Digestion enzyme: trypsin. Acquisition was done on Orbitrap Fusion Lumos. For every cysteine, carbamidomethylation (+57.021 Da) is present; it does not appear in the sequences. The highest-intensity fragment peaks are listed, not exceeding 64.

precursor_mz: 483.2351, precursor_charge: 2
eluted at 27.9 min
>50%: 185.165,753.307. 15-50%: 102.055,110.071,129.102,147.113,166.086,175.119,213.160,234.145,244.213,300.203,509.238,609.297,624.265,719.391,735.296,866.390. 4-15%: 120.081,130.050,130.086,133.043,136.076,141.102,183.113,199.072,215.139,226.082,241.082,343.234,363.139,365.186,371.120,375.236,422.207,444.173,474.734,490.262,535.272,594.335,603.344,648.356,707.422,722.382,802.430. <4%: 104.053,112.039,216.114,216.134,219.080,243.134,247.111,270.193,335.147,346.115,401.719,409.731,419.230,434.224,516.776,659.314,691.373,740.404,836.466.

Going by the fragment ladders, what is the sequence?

The precursor at m/z 483.2351, charge 2+, has a neutral mass of 964.456 Da.

With water plus a proton (19.018) as the starting point, the y ladder from the C-terminus reads:
y1 147.113: +128.095 = K
y2 234.145: +87.032 = S
y3 365.186: +131.041 = M
y4 422.207: +57.021 = G
y5 509.238: +87.031 = S
y6 624.265: +115.027 = D
y7 753.307: +129.042 = E
y8 866.390: +113.083 = L/I
Delta (MH+ - last y): 99.07 = V

Peptide: VLEDSGMSK | calculated mass: 964.454 Da. These steps cannot tell L from I.

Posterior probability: 99%
Peak labels: 102.06 Imm-E, 104.05 Imm-M, 129.10 y1-H2O, 130.09 y1-NH3, 147.11 y1, 185.17 a2, 213.16 b2, 215.14 internal LE-CO, 216.13 y2-H2O, 219.08 internal MS, 234.15 y2, 243.13 internal LE, 365.19 y3, 422.21 y4, 509.24 y5, 624.27 y6, 735.30 y7-H2O, 753.31 y7, 866.39 y8
Probable second peptide in the scan: VM(ox)ALTASEK, 2+, precursor 483.25. Ions: 247.11 b2, 434.22 y4, 535.27 y5, 648.36 y6, 719.39 y7